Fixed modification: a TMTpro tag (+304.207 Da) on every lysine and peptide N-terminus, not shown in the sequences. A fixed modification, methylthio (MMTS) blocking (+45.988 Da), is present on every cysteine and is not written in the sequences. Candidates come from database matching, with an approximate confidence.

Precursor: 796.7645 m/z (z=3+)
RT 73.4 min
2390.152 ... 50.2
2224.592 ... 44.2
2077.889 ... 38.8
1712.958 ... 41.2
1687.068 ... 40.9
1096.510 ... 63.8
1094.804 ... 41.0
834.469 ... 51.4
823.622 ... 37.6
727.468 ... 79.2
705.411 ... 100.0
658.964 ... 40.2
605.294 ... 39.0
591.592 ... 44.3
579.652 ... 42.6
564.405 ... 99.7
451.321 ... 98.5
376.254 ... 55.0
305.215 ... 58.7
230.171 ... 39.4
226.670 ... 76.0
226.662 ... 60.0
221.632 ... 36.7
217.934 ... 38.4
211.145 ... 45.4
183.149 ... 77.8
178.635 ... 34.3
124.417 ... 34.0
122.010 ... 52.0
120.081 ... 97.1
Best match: ALTDAGCNLNPLQYIK (90%)
Calculated mass: 2387.2838 Da
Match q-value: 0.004
From protein: Sec1 family domain-containing protein 1 (SCFD1, Q8WVM8)
Location: 479-494
Protein's organism: Homo sapiens
Order taken from the database: L2-D4, A5-N8, L9-Q13
What each peak is: 705.411 -> b4; 564.405 -> y2; 451.321 -> y1; 727.468 -> y3; 1096.510 -> b8; 305.215 -> intact tag; 376.254 -> b1

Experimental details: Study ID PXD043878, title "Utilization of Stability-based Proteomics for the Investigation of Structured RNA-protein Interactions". The origin of the sample is Homo sapiens. Proteins were cut into peptides with trypsin. How were the spectra acquired? On Orbitrap Exploris 480, using HCD.